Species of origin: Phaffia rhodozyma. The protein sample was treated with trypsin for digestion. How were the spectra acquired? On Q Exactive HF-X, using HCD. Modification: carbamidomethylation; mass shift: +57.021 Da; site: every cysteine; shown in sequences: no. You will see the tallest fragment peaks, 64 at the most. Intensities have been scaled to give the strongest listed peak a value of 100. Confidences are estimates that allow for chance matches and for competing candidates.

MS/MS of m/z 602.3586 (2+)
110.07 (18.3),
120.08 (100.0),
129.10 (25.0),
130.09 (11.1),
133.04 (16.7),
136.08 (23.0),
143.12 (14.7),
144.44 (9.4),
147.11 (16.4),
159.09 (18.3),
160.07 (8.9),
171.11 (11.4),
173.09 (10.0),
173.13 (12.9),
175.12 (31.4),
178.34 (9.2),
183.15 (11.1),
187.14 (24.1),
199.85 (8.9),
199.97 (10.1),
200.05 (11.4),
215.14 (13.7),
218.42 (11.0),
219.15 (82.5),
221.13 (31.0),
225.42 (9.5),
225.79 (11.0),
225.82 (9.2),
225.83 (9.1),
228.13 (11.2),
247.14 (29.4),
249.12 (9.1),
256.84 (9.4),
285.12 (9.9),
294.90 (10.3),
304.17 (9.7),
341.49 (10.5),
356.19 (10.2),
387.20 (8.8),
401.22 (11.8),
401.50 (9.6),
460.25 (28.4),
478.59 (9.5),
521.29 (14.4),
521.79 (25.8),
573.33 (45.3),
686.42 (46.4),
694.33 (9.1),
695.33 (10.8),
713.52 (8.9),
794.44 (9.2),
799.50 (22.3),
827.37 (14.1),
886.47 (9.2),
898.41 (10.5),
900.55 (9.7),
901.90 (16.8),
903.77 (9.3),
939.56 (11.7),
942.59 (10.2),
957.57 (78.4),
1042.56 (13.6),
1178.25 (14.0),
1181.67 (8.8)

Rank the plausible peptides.
FVGTLIISPTR
Match confidence: 99%

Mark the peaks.
imm(F) 120.08
a2+ 219.15
y9+ 957.57
y6+ 686.42
y5+ 573.33
y1+ 175.12
b2+ 247.14
y4+ 460.25
int(TL-CO) 187.14
y7+ 799.50
int(TL) 215.14
y9-H2O+ 939.56
y3-NH3+ 356.19
y8+ 900.55
b3+ 304.17
b4-H2O+ 387.20